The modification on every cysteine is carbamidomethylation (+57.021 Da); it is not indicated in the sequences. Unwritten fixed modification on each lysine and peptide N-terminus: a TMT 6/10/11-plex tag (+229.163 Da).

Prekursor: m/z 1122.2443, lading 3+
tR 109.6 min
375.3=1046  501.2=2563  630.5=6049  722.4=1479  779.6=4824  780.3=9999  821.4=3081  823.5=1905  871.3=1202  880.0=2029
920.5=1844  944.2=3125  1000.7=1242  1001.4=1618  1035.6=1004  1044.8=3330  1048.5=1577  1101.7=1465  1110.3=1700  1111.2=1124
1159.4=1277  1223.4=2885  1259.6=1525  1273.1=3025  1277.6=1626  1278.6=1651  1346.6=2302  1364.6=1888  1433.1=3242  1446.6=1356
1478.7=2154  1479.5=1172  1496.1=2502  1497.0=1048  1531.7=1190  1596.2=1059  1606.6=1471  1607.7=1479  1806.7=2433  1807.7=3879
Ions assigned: 375.3 -> y3, 501.2 -> b2, 630.5 -> b10++, 722.4 -> b12++, 780.3 -> b13++, 821.4 -> y7, 823.5 -> b14++, 880.0 -> b15++, 920.5 -> y8, 944.2 -> b16++, 1001.4 -> b17++, 1035.6 -> b18-H2O++, 1044.8 -> b18++, 1048.5 -> y9, 1159.4 -> b21++, 1223.4 -> b22++, 1259.6 -> b10, 1273.1 -> b23++, 1277.6 -> y12, 1346.6 -> y13-H2O or b24++, 1364.6 -> y13, 1433.1 -> y28++, 1446.6 -> b26++, 1478.7 -> y14, 1479.5 -> y14 isotope, 1496.1 -> b27++, 1531.7 -> b28++, 1596.2 -> b29++, 1606.6 -> y15, 1607.7 -> y15 isotope, 1806.7 -> y17
Candidate sequences:
1) RDPLASTSSDALDSLQNSGTAQVFSLVAER (confident)
Modified residues: only the fixed ones; Molecular formula: C139[13C]4H235N40[15N]O52; Calculated monoisotopic mass: 3363.7109 Da; Precursor error: +0.0 ppm; Intensity explained: 80%; Cleavages seen: 16 of 29; Organism: Mus musculus; Residues whose order the peaks leave open: R1-D2, P3-D10, A11-L12, G19-A21, F24-L26

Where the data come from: Sample species: Mus musculus. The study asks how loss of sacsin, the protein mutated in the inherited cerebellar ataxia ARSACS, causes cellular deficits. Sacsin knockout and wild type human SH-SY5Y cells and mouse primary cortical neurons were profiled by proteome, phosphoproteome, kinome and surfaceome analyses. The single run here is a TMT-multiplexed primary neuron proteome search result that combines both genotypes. The digest was prepared with trypsin. The spectra were recorded with CID fragmentation. Expect fragment mass errors of up to 0.5 m/z.